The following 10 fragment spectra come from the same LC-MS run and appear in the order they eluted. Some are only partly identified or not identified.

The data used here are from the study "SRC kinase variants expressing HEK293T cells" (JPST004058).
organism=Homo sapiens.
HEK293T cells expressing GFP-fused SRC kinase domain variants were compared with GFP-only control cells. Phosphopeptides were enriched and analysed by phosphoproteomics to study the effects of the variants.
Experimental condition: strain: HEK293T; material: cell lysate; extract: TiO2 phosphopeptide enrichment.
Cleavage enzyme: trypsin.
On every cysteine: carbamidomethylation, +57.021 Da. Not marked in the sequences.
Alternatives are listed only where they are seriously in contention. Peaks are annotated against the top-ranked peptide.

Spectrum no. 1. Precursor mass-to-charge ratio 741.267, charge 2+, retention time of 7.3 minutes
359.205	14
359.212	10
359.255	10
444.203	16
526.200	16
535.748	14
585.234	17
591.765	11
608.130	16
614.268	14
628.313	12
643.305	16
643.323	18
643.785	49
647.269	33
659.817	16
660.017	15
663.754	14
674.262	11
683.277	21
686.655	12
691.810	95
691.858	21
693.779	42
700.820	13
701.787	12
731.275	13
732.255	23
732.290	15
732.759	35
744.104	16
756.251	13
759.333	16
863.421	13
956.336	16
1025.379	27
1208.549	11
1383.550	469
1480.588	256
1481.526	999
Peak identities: {"359.205": "y3 +PSR", "526.200": "y4 +S(ph)", "756.251": "b6", "956.336": "b8 +EA", "628.313": "y6-H3PO4", "585.234": "y10-NH3(2+)", "732.255": "precursor-H2O(2+)", "732.759": "precursor-NH3(2+)", "1481.526": "precursor"}
Suggested sequence: S(ph)QGCSREAS(ph)PSR - leaning, 80%; or SQGCS(ph)REAS(ph)PSR - doubtful, 5%; or other - doubtful, 15%

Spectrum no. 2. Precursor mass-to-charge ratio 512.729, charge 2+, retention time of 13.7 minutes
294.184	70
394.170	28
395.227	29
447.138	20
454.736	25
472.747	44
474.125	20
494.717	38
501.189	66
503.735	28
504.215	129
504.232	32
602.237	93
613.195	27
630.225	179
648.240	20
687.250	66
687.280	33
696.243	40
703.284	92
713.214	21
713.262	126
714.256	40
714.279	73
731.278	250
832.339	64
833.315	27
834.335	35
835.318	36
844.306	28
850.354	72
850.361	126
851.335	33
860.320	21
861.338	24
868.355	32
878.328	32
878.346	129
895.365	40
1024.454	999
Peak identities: {"294.184": "y2 +FK", "395.227": "y3 +T", "868.355": "y6 +TY(ph)E", "501.189": "b3 +RTY(ph)", "630.225": "b4 +E", "731.278": "b5 +T", "878.346": "b6 +F", "850.354": "y6-H2O", "851.335": "y6-NH3", "613.195": "b4-NH3", "713.262": "b5-H2O", "714.256": "b5-NH3", "860.320": "b6-H2O", "602.237": "a4", "703.284": "a5", "504.215": "precursor-NH3(2+)", "1024.454": "precursor"}
Suggested sequence: RTY(ph)ETFK - fairly confident, 95%

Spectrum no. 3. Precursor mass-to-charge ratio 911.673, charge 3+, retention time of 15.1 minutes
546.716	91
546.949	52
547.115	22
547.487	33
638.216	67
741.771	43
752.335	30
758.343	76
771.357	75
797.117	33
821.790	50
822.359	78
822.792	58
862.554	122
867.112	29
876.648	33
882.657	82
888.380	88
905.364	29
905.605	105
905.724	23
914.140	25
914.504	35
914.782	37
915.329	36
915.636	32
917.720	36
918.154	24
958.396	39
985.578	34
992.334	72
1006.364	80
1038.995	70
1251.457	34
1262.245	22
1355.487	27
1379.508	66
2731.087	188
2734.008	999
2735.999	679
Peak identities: {"1251.457": "y10", "1379.508": "y11 +Q", "882.657": "y21(3+)", "741.771": "b12(2+)", "821.790": "b13(2+) +C"}
Suggested sequence: SHTGERPY(ph)ACDQCPY(ph)ACAQSSK - doubtful, 20%; or S(ph)HTGERPYACDQCPY(ph)ACAQSSK - doubtful, 15%; or S(ph)HTGERPYACDQCPYACAQSS(ph)K - doubtful, 5%; or S(ph)HTGERPYACDQCPYACAQS(ph)SK - doubtful, 5%; or other - tentative, 55%

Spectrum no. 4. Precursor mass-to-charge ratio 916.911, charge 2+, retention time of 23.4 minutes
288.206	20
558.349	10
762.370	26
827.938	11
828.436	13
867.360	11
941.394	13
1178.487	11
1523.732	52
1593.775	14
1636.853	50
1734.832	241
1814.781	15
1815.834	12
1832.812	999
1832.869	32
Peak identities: {"288.206": "y2 +IR", "1523.732": "y13", "762.370": "y13(2+)", "941.394": "b8", "1178.487": "b11-H3PO4", "1832.812": "precursor"}
Suggested sequence: AAS(ph)PYSQRPAS(ph)PTAIR - leaning, 80%; or other - doubtful, 20%

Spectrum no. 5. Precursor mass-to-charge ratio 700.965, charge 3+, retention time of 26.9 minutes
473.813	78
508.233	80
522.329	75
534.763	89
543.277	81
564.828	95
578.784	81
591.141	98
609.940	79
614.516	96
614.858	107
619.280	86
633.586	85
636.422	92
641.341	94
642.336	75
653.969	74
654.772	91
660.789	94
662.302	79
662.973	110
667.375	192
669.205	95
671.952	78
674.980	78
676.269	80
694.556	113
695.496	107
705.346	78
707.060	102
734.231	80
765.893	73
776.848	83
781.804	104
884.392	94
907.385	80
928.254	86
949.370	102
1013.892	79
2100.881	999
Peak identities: {"667.375": "y6", "543.277": "y10(2+)", "641.341": "y12(2+) +PV", "907.385": "y16(2+)", "671.952": "y18(3+) +AE", "534.763": "y10-NH3(2+)", "2100.881": "precursor"}
Suggested sequence: SAES(ph)PTS(ph)PVTSETGSTFKK - tentative, 40%; or SAES(ph)PT(ph)SPVTSETGSTFKK - doubtful, 10%; or SAESPT(ph)S(ph)PVTSETGSTFKK - doubtful, 5%; or other - tentative, 45%

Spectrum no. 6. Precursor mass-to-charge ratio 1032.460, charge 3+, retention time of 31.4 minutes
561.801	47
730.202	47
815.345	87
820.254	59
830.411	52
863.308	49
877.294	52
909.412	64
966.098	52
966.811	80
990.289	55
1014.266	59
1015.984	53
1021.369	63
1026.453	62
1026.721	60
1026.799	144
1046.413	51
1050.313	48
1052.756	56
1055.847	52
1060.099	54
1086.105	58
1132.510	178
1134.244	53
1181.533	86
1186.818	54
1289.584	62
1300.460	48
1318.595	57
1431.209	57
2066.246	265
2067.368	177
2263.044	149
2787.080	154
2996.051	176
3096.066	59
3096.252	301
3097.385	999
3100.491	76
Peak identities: {"2263.044": "y22", "1181.533": "y23(2+) +V", "815.345": "b10-H2O", "1026.453": "precursor-H2O(3+)", "1026.799": "precursor-NH3(3+)"}
Suggested sequence: AESSSGGGTVPSSAGILEQGPS(ph)PGDGS(ph)PPKPK - doubtful, 25%; or AESSSGGGTVPS(ph)SAGILEQGPSPGDGS(ph)PPKPK - doubtful, 10%; or AESSSGGGTVPSS(ph)AGILEQGPSPGDGS(ph)PPKPK - doubtful, 10%; or other - tentative, 55%

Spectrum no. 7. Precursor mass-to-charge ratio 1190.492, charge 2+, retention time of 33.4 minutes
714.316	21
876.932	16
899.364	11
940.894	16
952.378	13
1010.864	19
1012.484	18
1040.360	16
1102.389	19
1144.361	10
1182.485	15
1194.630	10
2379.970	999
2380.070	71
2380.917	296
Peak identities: {"714.316": "y7", "1012.484": "y10 +GQL", "899.364": "b8", "2379.970": "precursor"}
Suggested sequence: GNLYSFGCPEY(ph)GQLGHNSDGK - tentative, 45%; or GNLY(ph)SFGCPEYGQLGHNSDGK - doubtful, 10%; or other - tentative, 45%

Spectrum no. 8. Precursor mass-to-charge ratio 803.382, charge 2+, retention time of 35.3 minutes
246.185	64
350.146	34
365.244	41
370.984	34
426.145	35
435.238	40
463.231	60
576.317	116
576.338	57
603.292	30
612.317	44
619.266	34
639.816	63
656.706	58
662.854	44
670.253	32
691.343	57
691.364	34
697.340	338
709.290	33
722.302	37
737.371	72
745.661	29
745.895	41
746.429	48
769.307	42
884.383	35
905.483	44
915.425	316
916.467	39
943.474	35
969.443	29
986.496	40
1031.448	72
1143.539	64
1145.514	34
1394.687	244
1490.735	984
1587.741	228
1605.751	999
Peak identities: {"246.185": "y2 +VK", "915.425": "y7", "1143.539": "y9 +LD", "697.340": "y11(2+) +HL", "1490.735": "y12 +P", "350.146": "b3 +DPH", "463.231": "b4 +L", "576.317": "b5 +L", "691.343": "b6 +D", "435.238": "a4", "1605.751": "precursor", "670.253": "PTVEY(ph) internal"}
Suggested sequence: DPHLLDPTVEY(ph)VK - fairly confident, 90%; or DPHLLDPT(ph)VEYVK - doubtful, 5%

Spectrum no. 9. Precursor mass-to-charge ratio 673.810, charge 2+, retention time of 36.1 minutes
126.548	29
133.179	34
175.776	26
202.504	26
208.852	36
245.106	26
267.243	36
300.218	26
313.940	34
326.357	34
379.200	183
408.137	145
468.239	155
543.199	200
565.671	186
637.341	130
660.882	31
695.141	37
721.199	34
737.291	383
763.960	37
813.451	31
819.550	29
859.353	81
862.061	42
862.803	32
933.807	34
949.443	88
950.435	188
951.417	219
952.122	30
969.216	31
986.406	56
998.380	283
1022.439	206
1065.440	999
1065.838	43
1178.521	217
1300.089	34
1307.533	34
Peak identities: {"1065.440": "y8", "1178.521": "y9 +L", "468.239": "b5", "986.406": "b8 +Y(ph)FQ", "379.200": "b4-H2O"}
Suggested sequence: APLDAY(ph)FQVSR - fairly confident, 90%

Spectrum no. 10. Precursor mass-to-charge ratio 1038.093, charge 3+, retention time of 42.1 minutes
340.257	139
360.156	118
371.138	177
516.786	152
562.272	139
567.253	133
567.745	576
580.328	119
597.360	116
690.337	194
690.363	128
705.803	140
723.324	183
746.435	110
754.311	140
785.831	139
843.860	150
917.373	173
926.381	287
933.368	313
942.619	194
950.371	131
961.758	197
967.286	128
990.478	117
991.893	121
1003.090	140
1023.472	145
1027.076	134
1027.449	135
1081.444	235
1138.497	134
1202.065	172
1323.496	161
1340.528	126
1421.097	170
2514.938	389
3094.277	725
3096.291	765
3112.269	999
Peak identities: {"562.272": "y4", "690.337": "y5 +Q", "933.368": "y6 +Y(ph)", "567.253": "y8(2+) +TV", "597.360": "b5", "754.311": "y11-NH3(2+)", "580.328": "b5-NH3", "3112.269": "precursor"}
Suggested sequence: QLIIEDPY(ph)YGNDSDFETVY(ph)QQCVR - doubtful, 20%; or QLIIEDPYY(ph)GNDSDFETVY(ph)QQCVR - doubtful, 15%; or QLIIEDPYYGNDSDFET(ph)VY(ph)QQCVR - doubtful, 15%; or other - tentative, 50%